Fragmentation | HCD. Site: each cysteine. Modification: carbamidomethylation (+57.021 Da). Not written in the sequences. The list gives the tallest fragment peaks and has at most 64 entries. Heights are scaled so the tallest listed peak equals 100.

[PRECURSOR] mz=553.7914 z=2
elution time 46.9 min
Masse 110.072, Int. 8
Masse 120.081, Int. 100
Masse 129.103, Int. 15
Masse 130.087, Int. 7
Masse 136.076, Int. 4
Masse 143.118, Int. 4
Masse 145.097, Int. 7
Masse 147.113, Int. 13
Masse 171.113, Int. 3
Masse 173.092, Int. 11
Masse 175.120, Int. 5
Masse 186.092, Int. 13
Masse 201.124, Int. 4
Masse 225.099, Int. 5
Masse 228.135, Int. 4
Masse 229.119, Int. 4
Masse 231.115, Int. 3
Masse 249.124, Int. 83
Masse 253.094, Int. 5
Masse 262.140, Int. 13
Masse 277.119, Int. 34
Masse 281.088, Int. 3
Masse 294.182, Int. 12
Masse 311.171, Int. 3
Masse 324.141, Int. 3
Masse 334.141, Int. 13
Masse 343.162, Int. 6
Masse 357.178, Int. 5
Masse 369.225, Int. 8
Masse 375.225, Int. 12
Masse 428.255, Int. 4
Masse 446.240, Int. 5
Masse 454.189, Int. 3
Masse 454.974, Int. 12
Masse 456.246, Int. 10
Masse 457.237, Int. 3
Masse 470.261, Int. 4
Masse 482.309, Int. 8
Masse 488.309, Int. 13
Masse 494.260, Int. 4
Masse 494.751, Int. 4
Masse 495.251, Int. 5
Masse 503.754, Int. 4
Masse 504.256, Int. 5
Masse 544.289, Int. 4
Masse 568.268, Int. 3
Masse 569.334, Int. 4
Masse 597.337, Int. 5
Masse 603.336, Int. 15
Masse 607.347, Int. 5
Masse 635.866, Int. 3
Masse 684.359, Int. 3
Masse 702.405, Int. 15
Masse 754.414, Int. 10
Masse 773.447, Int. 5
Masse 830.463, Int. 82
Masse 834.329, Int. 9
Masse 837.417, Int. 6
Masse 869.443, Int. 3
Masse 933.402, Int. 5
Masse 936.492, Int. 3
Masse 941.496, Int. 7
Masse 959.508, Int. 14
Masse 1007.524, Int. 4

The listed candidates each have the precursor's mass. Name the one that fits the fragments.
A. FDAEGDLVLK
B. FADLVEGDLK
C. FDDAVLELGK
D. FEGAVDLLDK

Choice D (FEGAVDLLDK).

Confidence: 99%
Annotation: y1 147.113 | y2 262.140 | y3 375.225 | y4 488.309 | y5 603.336 | y6 702.405 | y7 773.447 | y8 830.463 | y9 959.508 | b2 277.119 | b3 334.141 | y1-18 129.103 | y1-17 130.087 | y9-18 941.496 | a2 249.124 | internal-AV-28 143.118 | internal-AV 171.113 | internal-DL-28 201.124 | internal-GAV 228.135 | internal-DL 229.119 | internal-GAVD 343.162 | internal-EGAV 357.178 | Imm-F 120.081